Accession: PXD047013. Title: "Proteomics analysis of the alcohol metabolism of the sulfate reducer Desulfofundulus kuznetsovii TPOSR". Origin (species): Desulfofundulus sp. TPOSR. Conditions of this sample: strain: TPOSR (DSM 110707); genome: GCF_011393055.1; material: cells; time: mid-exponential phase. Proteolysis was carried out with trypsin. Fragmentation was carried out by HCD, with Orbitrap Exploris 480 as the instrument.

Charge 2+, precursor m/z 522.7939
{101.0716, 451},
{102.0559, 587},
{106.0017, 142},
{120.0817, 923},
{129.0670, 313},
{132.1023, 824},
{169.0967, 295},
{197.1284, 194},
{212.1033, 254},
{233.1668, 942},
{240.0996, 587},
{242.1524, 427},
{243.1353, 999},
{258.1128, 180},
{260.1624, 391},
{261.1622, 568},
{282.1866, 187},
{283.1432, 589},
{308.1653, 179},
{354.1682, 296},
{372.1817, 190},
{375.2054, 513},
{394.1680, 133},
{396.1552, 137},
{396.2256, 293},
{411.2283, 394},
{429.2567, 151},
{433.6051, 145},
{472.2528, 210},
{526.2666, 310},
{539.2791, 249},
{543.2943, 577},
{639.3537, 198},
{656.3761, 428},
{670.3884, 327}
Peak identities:
y1 +L: 132.1023
y2 +Q: 260.1624
y6: 670.3884
b2 +FL: 261.1622
b3 +N: 375.2054
b4 +P: 472.2528
b5 +A: 543.2943
b6 +L: 656.3761
y2-H2O: 242.1524
y2-NH3: 243.1353
y3-NH3: 372.1817
b5-NH3: 526.2666
b6-NH3: 639.3537
a2: 233.1668
int. PA: 169.0967
int. NP: 212.1033
int. NPA: 283.1432
int. LNPA: 396.2256
int. PALE: 411.2283
immonium Q: 101.0716
immonium E: 102.0559
immonium F: 120.0817
Best match: FLNPALEQL
Confidence in the match: 0.99
PTMs: none
Matched intensity: 79%
Cleavages seen: 7 of 8
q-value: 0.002
From protein: Glycine--tRNA ligase beta subunit (glyS, A0A1M6A5V4)
Residues: 19-27
Measured neutral mass: 1043.573 Da
Cleavage: one end was not made by the enzyme
Residues whose order the peaks leave open: F1-L2